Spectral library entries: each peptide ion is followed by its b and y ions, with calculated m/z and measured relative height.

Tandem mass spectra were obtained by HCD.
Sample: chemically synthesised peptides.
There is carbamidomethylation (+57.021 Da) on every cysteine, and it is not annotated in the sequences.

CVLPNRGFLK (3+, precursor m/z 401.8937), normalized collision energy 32
147.113 [39] "y1";
260.106 [23] "b2";
260.197 [8] "y2";
367.719 [3] "y6(2+)";
373.190 [4] "b3";
416.245 [100] "y7(2+)";
464.287 [4] "y4";
472.787 [32] "y8(2+)";
522.322 [3] "y9(2+)";
529.284 [6] "b9(2+)";
620.388 [2] "y5";
734.431 [10] "y6";
797.409 [1] "b7";
831.484 [38] "y7";
944.477 [1] "b8"

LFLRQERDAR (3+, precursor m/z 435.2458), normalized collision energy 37
175.119 [20] "y1";
246.156 [100] "y2";
259.146 [9] "y4(2+)";
261.160 [10] "b2";
361.183 [7] "y3";
387.696 [5] "y6(2+)";
472.277 [6] "b7(2+)";
522.289 [2] "y8(2+)";
529.791 [17] "b8(2+)";
595.823 [4] "y9(2+)";
787.446 [4] "b6"

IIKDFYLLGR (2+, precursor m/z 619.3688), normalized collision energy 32
175.119 [4] "y1";
227.175 [12] "b2";
232.140 [8] "y2";
345.224 [8] "y3";
458.309 [13] "y4";
470.297 [7] "b4";
506.285 [85] "y8(2+)";
562.827 [19] "y9(2+)";
617.366 [1] "b5";
621.372 [25] "y5";
768.440 [51] "y6";
780.429 [3] "b6";
883.467 [100] "y7";
1011.562 [92] "y8";
1124.646 [7] "y9"

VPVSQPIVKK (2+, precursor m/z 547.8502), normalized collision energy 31
147.113 [7] "y1";
197.128 [25] "b2";
275.208 [8] "y2";
296.197 [4] "b3";
374.276 [4] "y3";
383.229 [2] "b4";
400.255 [2] "y7(2+)";
449.790 [3] "y8(2+)";
498.316 [100] "y9(2+)";
511.287 [4] "b5";
584.413 [19] "y5";
712.472 [2] "y6";
721.424 [6] "b7";
799.504 [45] "y7";
820.493 [3] "b8";
898.572 [29] "y8";
995.625 [12] "y9"

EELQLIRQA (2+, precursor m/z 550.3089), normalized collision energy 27
218.114 [7] "y2";
259.092 [47] "b2";
364.724 [6] "y6(2+)";
372.177 [11] "b3";
374.215 [81] "y3";
421.266 [17] "y7(2+)";
441.756 [2] "b7(2+)";
487.299 [78] "y4";
500.235 [11] "b4";
505.785 [2] "b8(2+)";
600.383 [100] "y5";
613.319 [11] "b5";
726.403 [3] "b6";
728.441 [60] "y6";
841.525 [34] "y7";
882.504 [9] "b7";
970.568 [1] "y8"

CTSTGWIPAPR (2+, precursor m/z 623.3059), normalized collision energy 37
175.119 [13] "y1";
262.086 [19] "b2";
272.172 [17] "y2";
343.209 [6] "y3";
349.118 [4] "b3";
440.262 [100] "y4";
553.346 [25] "y5";
739.425 [16] "y6";
796.446 [39] "y7";
897.494 [22] "y8";
984.526 [50] "y9";
1085.574 [6] "y10"